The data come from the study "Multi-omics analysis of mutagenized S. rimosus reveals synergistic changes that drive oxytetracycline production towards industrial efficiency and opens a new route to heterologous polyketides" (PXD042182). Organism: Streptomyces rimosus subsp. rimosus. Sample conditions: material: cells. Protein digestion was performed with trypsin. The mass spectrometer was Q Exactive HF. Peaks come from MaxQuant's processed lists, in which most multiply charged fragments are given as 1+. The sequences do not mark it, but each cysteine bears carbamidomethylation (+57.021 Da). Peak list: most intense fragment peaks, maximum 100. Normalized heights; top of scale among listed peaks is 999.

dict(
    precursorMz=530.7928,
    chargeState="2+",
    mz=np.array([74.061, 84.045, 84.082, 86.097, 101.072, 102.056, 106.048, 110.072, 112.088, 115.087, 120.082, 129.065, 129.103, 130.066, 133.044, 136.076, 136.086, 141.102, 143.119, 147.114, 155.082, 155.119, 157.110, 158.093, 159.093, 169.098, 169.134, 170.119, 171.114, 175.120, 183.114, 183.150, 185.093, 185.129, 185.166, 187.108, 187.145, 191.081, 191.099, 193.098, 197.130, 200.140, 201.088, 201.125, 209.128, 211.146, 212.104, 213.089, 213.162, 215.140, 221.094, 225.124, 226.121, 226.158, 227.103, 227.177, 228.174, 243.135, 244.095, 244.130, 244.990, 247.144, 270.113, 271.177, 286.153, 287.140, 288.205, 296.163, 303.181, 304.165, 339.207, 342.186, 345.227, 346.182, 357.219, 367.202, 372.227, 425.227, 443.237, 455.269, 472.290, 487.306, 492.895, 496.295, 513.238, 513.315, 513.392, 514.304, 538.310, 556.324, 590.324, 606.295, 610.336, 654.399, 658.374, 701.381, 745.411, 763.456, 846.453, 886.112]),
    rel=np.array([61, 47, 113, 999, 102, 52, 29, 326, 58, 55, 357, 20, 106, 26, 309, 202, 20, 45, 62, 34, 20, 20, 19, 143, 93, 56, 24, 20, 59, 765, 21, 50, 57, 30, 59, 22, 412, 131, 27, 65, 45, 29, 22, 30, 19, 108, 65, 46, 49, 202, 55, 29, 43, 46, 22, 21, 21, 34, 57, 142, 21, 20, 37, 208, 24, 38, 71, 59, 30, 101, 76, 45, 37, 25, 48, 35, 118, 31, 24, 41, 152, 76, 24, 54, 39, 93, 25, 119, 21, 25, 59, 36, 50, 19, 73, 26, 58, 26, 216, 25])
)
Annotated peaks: 175.120 is y1, 288.205 is y2, 472.290 is y4, 658.374 is y5, 745.411 is y6, 846.453 is y7, 215.140 is b2, 157.110 is y1-H2O, 158.093 is y1-NH3, 271.177 is y2-NH3, 455.269 is y4-NH3, 197.130 is b2-H2O, 74.061 is a1, 187.145 is a2, 183.114 is internal-SL-H2O, 185.093 is internal-PS, 201.125 is internal-SL, 86.097 is immonium L/I, 112.088 is immonium R-NH3, 159.093 is immonium W
Candidate peptides:
* TLTSWPSLR (prob. 99%)
Modifications: none
Elemental formula: C48H77N13O14
Monoisotopic mass: 1059.5713 Da
Intensity explained: 44%
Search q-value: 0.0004
Observed mass: 1059.571 Da